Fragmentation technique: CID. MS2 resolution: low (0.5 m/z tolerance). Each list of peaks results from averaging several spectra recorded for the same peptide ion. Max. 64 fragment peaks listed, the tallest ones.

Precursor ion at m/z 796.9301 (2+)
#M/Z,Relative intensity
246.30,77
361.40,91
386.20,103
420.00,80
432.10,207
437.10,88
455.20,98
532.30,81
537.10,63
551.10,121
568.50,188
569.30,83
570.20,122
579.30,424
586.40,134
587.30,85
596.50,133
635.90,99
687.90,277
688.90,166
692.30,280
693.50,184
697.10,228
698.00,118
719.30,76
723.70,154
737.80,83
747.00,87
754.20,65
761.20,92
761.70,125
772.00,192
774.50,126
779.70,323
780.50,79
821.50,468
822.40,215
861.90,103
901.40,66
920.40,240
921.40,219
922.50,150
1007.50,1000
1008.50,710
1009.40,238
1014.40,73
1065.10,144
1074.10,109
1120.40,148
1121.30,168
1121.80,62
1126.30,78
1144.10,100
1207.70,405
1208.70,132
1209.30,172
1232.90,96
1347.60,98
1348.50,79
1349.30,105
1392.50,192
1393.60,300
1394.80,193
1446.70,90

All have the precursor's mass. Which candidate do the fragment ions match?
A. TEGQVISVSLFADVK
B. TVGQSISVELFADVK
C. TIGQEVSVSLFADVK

TVGQSISVELFADVK (B). The matched b and y ions number 11 for A, 20 for B and 11 for C.

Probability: 99%
Identified fragments:
- y2+, 246.30
- b4+, 386.20
- y4+, 432.10
- b5-H2O+, 455.20
- y5+, 579.30
- b6+, 586.40
- y6+, 692.30
- y13++, 697.10
- b8-H2O+, 754.20
- y7+, 821.50
- y7+ isotope, 822.40
- b9+, 901.40
- y8+, 920.40
- y9+, 1007.50
- y9+ isotope, 1008.50
- b10+, 1014.40
- y10+, 1120.40
- y11+, 1207.70
- y11+ isotope, 1208.70
- b13+, 1347.60
- b13+ isotope, 1348.50
- y13+, 1392.50
- b14+, 1446.70